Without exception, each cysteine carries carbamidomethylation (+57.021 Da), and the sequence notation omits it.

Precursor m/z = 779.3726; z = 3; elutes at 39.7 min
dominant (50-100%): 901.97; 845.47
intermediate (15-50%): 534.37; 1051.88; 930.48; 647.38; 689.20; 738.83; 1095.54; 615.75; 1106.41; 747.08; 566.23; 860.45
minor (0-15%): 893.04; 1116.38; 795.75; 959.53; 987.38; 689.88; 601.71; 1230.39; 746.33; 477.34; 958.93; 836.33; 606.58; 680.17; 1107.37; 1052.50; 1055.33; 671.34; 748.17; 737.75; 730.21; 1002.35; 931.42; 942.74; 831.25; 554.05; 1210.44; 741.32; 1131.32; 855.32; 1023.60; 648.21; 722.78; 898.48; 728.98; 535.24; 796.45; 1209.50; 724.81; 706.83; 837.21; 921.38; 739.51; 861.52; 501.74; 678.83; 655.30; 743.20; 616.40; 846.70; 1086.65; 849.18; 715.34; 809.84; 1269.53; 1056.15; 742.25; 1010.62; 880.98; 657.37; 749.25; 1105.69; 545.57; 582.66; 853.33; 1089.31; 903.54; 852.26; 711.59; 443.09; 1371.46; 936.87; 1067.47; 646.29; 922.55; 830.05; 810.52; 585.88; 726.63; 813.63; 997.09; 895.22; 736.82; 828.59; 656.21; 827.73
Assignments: 477.34 is y(5), 534.37 is y(6), 647.38 is y(7), 746.33 is y(8), 860.45 is y(9), 959.53 is y(10), 1106.41 is y(11), 671.34 is b(6), 1002.35 is b(9), 566.23 is b(10)(2+), 615.75 is b(11)(2+), 689.20 is b(12)(2+), 738.83 is b(13)(2+), 795.75 is b(14)(2+), 845.47 is b(15)(2+), 901.97 is b(16)(2+), 930.48 is b(17)(2+), 987.38 is b(19)(2+), 1051.88 is b(20)(2+), 1095.54 is b(21)(2+), 893.04 is b(16)-18(2+), 535.24 is y(6) 13C, 648.21 is y(7) 13C, 861.52 is y(9) 13C, 1107.37 is y(11) 13C
Sequence: ALGM[Dioxidation]HETVMEVM[Oxidation]VNVLGGGESK
Confidence in the match: 65%
Could also be: ALGMHETVM[Dioxidation]EVM[Oxidation]VNVLGGGESK (20%)

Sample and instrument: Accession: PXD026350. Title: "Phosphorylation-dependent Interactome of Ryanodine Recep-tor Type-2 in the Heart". Sample origin: Mus musculus. The sample: material: heart ventricle lysate. The digest was prepared with trypsin. Fragment spectra were generated by CID and measured on LTQ Orbitrap Discovery. MS2 resolution: low (0.5 m/z tolerance).